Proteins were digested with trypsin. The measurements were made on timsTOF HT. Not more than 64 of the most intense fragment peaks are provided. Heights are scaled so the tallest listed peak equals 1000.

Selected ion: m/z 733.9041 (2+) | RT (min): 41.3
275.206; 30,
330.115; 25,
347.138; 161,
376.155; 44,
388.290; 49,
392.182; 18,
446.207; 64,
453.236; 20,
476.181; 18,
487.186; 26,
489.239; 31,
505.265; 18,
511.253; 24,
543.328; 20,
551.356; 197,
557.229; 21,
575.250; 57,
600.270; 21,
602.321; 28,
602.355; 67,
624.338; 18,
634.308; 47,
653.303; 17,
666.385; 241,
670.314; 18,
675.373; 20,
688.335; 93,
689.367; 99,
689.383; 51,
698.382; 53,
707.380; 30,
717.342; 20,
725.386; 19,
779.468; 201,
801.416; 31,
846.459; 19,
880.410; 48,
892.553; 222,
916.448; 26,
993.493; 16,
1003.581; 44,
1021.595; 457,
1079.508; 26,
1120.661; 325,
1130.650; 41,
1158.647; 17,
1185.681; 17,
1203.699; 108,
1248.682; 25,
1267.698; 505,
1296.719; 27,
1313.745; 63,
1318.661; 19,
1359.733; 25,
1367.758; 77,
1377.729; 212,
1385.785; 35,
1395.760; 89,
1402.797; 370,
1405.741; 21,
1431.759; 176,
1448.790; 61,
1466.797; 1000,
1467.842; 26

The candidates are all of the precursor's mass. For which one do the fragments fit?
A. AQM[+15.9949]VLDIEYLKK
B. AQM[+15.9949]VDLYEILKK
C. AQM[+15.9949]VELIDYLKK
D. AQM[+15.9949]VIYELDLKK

Answer: C

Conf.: very strong, 99%
Assignments: 275.21: y(2); 388.29: y(3); 551.36: y(4); 666.39: y(5); 779.47: y(6); 892.55: y(7); 1021.60: y(8); 1120.66: y(9); 1267.70: y(10); 1395.76: y(11); 698.38: y(11)²⁺; 347.14: b(3); 446.21: b(4); 575.25: b(5); 688.34: b(6); 801.42: b(7); 916.45: b(8); 1079.51: b(9); 1003.58: y(8)-H2O; 1203.70: y(10)-CH4SO; 689.38: y(11)-H2O²⁺; 330.12: b(3)-NH3; 511.25: b(5)-CH4SO; 624.34: b(6)-CH4SO; 725.39: parent-NH3²⁺; 1466.80: parent; 376.16: internal M[+15.9949]VE; 392.18: internal IDY; 489.24: internal M[+15.9949]VEL; 505.27: internal LIDY